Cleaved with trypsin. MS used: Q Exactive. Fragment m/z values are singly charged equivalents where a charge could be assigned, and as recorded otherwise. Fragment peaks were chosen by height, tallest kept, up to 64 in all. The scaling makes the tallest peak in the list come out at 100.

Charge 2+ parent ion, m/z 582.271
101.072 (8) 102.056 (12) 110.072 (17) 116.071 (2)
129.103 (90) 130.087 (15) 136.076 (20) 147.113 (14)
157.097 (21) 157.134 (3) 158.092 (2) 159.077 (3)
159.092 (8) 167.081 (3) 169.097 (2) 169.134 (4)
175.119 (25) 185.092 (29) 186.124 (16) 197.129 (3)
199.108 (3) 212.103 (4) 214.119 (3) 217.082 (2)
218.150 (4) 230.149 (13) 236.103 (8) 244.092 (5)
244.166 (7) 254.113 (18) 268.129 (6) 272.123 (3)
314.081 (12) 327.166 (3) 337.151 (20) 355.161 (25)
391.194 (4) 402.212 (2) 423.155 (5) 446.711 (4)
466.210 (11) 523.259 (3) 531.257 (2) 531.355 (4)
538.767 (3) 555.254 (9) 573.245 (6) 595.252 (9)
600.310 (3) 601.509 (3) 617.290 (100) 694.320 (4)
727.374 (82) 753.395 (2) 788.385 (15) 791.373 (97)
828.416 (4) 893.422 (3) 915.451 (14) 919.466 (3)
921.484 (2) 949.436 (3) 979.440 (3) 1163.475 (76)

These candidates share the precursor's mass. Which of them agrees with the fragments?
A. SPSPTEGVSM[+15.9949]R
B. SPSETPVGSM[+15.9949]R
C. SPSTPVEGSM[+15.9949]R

SPSTPVEGSM[+15.9949]R, listed as C. Looking at matched b and y ions, we get 6 for A, 6 for B and 8 for C.

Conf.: 99%
Peaks accounted for: 102.056 is Imm-E, 157.097 is a2, 158.092 is y1-NH3, 167.081 is b2-H2O, 175.119 is y1, 185.092 is b2, 254.113 is b3-H2O, 272.123 is b3, 355.161 is b4-H2O, 402.212 is y4-CH4SO, 446.711 is y8^2+, 466.210 is y4, 531.257 is y5-CH4SO, 595.252 is y5, 694.320 is y6, 727.374 is y7-CH4SO, 791.373 is y7, 915.451 is y9-CH4SO